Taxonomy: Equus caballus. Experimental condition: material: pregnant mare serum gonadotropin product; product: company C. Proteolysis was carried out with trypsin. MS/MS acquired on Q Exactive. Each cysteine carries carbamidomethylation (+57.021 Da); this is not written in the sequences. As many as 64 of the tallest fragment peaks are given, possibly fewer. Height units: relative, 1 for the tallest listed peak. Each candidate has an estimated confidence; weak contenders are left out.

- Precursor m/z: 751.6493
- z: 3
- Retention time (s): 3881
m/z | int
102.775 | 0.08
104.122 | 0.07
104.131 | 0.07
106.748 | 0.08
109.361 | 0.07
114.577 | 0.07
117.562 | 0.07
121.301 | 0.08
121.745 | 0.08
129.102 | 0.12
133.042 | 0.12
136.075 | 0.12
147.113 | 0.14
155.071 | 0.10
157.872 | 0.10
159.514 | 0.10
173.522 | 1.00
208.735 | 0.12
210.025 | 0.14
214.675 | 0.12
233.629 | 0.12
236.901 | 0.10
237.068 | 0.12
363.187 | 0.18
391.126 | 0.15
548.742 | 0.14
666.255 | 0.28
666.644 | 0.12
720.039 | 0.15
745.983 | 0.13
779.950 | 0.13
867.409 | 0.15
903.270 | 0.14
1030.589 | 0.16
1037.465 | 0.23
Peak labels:
- y1-H2O, 129.102
- a1, 133.042
- imm. Y, 136.075
- y1, 147.113
- y3, 363.187
- b3, 391.126
- b5, 666.255
- y10, 1037.465
Peptide candidates:
1. CETFQYGGCLGNGNNFASEK (high)
Formula: C94H137N27O34S2
Calculated mass: 2251.9263 Da
Mass error: -0.1 ppm
Intensity explained: 26%
Precursor neutral mass: 2251.926 Da
Peptide ends: one end was not made by the enzyme